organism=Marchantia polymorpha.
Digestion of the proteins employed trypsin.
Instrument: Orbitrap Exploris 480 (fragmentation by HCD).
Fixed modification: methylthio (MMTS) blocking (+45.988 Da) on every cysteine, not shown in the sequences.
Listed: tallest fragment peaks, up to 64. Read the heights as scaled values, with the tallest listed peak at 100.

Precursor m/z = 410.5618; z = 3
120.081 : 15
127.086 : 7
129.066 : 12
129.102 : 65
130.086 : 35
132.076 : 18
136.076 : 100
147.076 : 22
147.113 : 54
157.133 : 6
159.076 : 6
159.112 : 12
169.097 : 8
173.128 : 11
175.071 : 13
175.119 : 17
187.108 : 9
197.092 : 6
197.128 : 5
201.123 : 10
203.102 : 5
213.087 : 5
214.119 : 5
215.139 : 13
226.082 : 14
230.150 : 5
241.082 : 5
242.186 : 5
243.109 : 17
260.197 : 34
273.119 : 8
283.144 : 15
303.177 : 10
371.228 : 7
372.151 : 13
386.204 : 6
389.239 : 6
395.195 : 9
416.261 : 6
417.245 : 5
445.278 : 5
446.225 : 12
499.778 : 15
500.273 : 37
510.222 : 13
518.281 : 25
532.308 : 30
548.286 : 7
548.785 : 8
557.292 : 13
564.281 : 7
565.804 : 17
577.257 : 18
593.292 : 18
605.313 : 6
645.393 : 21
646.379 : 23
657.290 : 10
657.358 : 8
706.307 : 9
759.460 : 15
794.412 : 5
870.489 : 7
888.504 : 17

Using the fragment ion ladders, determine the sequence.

The 3+ precursor at m/z 410.5618 corresponds to a neutral mass of 1228.664 Da.

y series, read from the C-terminus, starting from water plus a proton (19.018):
y1 147.113: +128.095 = K
y2 260.197: +113.084 = L/I
y3 389.239: +129.042 = E
y4 518.281: +129.042 = E
y5 646.379: +128.098 = K
y6 759.460: +113.081 = L/I
y7 888.504: +129.044 = E
Last y ion to whole peptide (MH+): 341.17 = an unread stretch

Combined: [341.17 Da]ELKEELK. These steps give only the mass of each gap. I and L are not distinguished.

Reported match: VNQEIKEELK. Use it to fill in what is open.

VNQ weighs 341.170, for the gap of 341.17.
Total: 1228.666 Da calculated, 1228.664 Da from the precursor.

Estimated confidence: almost certain, 99%
Ion assignments:
| m/z | ion |
|---|---|
| 147.113 | y1 |
| 260.197 | y2 |
| 389.239 | y3 |
| 518.281 | y4 |
| 646.379 | y5 |
| 759.460 | y6 |
| 888.504 | y7 |
| 565.804 | y9^2 |
| 214.119 | b2 |
| 129.102 | y1-18 |
| 130.086 | y1-17 |
| 242.186 | y2-18 |
| 371.228 | y3-18 |
| 500.273 | y4-18 |
| 870.489 | y7-18 |
| 499.778 | y8-18^2 |
| 557.292 | y9-17^2 |
| 197.092 | b2-17 |
| 372.151 | NQE internal |
Looks chimeric with: SSLSANLK (2+, m/z 410.23): b2 175.071, y4 445.278, b5 446.225, y5 532.308, y6 645.393